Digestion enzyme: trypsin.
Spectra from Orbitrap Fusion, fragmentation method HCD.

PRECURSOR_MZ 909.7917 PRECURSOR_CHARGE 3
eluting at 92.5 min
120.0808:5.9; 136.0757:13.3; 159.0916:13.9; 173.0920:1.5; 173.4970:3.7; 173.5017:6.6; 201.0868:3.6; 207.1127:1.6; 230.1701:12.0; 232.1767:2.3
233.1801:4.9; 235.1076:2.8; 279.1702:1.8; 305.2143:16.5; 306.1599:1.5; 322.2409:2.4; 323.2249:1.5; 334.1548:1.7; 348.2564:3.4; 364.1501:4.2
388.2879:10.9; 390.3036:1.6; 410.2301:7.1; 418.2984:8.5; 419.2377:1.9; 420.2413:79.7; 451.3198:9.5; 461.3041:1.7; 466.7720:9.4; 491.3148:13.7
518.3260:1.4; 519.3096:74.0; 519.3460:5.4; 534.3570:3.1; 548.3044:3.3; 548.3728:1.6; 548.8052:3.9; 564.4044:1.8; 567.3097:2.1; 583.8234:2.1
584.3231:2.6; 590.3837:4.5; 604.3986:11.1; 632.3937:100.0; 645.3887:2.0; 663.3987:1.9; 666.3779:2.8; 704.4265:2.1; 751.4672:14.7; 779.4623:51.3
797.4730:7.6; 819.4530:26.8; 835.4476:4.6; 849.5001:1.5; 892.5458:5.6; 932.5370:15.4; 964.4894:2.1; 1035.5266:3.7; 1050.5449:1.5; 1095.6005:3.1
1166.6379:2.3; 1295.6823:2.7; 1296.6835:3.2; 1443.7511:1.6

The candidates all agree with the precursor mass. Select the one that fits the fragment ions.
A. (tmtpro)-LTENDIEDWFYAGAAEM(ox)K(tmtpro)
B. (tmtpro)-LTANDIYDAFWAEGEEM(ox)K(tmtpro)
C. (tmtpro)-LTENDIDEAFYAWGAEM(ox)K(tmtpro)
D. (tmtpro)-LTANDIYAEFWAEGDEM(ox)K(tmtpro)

D, i.e. (tmtpro)-LTANDIYAEFWAEGDEM(ox)K(tmtpro). Matched b and y ions stand at 3 for A, 8 for B, 3 for C and 10 for D.

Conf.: fairly high
Matched peaks: y1 +K(tmtpro) 451.3198; b1 +(tmtpro)-L 418.2984; b2 +T 519.3460; b3 +A 590.3837; b4 +N 704.4265; b5 +D 819.4530; b6 +I 932.5370; b7 +Y 1095.6005; b8 +A 1166.6379; b9 +E 1295.6823; y2-CH4SO 534.3570; y3-CH4SO 663.3987; y5-CH4SO 835.4476; y6-CH4SO 964.4894; y7-CH4SO 1035.5266; a1 390.3036; immonium F 120.0808; immonium Y 136.0757; immonium W 159.0916; intact tag 305.2143; b9 isotope 1296.6835